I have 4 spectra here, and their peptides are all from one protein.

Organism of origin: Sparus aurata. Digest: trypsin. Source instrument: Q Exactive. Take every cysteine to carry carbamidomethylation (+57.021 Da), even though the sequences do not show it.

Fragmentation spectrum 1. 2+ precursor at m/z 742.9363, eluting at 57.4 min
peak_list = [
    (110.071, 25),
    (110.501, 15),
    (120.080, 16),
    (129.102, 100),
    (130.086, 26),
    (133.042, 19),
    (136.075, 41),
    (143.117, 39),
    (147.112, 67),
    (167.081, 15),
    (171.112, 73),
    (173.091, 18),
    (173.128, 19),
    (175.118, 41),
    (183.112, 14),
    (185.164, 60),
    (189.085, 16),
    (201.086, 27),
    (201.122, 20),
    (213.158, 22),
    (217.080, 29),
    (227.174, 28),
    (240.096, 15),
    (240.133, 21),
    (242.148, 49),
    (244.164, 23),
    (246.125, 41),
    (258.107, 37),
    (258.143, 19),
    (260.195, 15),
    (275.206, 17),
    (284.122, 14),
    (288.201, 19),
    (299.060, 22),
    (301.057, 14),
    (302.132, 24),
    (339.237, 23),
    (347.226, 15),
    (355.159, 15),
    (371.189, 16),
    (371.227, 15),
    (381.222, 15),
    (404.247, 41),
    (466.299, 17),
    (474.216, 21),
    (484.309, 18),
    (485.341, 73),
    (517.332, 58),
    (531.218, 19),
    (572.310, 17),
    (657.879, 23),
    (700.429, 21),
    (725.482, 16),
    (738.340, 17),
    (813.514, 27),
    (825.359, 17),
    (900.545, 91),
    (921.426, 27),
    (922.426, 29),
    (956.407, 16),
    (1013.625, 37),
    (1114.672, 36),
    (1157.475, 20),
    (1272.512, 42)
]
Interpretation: VAAETLSLSQPLKK - very strong, 99%
Fragment ions:
129.102  y1-H2O
130.086  y1-NH3
143.117  a2
147.112  y1
171.112  b2
242.148  b3
275.206  y2
284.122  AET-H2O internal
302.132  AET internal
339.237  PLK internal
371.189  b4
485.341  y4
657.879  y12++
700.429  y6
813.514  y7
900.545  y8
1013.625  y9
1114.672  y10

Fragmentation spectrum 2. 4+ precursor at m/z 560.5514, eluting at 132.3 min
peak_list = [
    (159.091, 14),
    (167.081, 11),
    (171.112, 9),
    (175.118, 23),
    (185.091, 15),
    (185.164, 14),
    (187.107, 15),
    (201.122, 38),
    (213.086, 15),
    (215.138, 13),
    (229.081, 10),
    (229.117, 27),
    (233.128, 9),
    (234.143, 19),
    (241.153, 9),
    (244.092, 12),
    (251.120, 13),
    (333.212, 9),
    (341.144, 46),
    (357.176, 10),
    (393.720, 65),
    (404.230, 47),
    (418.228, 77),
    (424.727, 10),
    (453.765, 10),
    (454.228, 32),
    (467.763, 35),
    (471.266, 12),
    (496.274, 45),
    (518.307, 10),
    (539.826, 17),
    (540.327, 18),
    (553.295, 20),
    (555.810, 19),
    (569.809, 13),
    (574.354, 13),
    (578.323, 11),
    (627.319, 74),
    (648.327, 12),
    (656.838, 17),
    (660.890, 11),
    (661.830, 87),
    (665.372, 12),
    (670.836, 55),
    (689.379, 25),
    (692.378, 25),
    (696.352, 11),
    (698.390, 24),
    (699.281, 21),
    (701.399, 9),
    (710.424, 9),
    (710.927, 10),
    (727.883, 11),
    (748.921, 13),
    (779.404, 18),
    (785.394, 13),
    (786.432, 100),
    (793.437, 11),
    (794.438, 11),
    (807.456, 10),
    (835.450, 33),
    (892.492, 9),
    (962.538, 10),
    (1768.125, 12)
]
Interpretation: RNLSLGGHVGFDSLPDQLVSK - very strong, 99%
Fragment ions:
171.112  LG internal
185.091  PD-CO internal
187.107  VS internal
201.122  LS internal
213.086  PD internal
215.138  y4-NH3++
234.143  y2
244.092  DQ internal
333.212  y3
341.144  PDQ internal
357.176  DQL internal
393.720  y7++
418.228  b8++
454.228  LPDQ internal
467.763  b9++
471.266  b4
496.274  b10++
553.295  PDQLV internal
569.809  b11++
574.354  y5
627.319  b12++
661.830  b13-H2O++
670.836  b13++
689.379  y6
698.390  b7
786.432  y7
807.456  a8
835.450  b8

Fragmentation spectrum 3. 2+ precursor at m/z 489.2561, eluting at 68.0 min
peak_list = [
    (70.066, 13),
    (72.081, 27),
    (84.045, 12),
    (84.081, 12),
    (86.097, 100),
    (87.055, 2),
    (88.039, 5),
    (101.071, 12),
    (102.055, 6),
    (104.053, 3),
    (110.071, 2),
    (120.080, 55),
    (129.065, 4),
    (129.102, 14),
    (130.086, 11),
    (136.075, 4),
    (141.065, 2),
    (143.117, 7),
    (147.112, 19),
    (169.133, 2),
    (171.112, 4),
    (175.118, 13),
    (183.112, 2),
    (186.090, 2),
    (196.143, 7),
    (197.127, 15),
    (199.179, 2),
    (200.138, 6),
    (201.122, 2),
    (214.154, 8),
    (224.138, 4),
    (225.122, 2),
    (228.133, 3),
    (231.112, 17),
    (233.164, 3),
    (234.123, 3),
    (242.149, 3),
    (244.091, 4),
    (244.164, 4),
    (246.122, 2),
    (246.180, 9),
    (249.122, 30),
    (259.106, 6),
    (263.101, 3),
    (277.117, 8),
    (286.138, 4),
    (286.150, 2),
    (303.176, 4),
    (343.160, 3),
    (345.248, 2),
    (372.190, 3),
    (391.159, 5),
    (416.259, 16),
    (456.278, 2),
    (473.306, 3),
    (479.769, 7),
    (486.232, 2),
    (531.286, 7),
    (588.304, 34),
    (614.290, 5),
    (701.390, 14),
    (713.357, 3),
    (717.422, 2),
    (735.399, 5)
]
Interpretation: EFLGDLQR - very strong, 99%
Fragment ions:
84.045  E-H2O immonium
86.097  L/I immonium
88.039  D immonium
101.071  Q immonium
102.055  a1
120.080  F immonium
143.117  LG-CO internal
171.112  LG internal
175.118  y1
214.154  LQ-CO internal
242.149  LQ internal
249.122  a2
259.106  b2-H2O
277.117  b2
286.138  LGD internal
286.150  y2-NH3
303.176  y2
372.190  b3-H2O
416.259  y3
531.286  y4
588.304  y5
701.390  y6

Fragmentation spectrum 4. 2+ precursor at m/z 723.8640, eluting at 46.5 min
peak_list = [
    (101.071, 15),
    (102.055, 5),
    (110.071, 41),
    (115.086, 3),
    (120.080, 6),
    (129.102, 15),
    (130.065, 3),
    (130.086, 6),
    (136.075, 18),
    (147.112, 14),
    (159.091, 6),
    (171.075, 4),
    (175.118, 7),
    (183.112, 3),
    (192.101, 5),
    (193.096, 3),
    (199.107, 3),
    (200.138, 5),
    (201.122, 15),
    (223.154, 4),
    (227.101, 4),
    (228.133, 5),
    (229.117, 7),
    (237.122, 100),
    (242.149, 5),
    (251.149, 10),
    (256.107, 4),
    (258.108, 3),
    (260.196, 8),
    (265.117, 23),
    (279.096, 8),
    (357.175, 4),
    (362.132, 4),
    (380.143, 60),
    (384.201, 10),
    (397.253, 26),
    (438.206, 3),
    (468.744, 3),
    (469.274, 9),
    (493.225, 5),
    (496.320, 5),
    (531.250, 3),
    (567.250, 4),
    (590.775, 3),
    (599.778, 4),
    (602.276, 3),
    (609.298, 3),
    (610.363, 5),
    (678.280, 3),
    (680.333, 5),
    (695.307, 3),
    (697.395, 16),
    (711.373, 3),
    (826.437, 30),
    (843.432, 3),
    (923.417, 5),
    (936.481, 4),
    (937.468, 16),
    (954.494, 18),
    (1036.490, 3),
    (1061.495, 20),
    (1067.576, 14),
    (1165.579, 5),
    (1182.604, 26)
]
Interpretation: TYDLQESNVHLK - very strong, 99%
Fragment ions:
101.071  Q immonium
102.055  E immonium
110.071  H immonium
129.102  y1-H2O
130.086  y1-NH3
136.075  Y immonium
147.112  y1
201.122  DL-CO internal
223.154  HL-CO internal
229.117  DL internal
237.122  a2
242.149  LQ internal
251.149  HL internal
258.108  QE internal
260.196  y2
265.117  b2
279.096  YD internal
357.175  DLQ internal
362.132  b3-H2O
380.143  b3
397.253  y3
438.206  SNVH internal
468.744  y8-H2O++
493.225  b4
496.320  y4
610.363  y5
697.395  y6
826.437  y7
936.481  y8-H2O
937.468  y8-NH3
954.494  y8
1067.576  y9
1165.579  y10-NH3
1182.604  y10

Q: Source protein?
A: Septin (SEPTIN8, A0A671YAC4).

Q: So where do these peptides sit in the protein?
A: RNLSLGGHVGFDSLPDQLVSK (17-37), TYDLQESNVHLK (87-98), EFLGDLQR (332-339), VAAETLSLSQPLKK (404-417).

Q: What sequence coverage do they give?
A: Sequence coverage: 55/478 residues, 12%.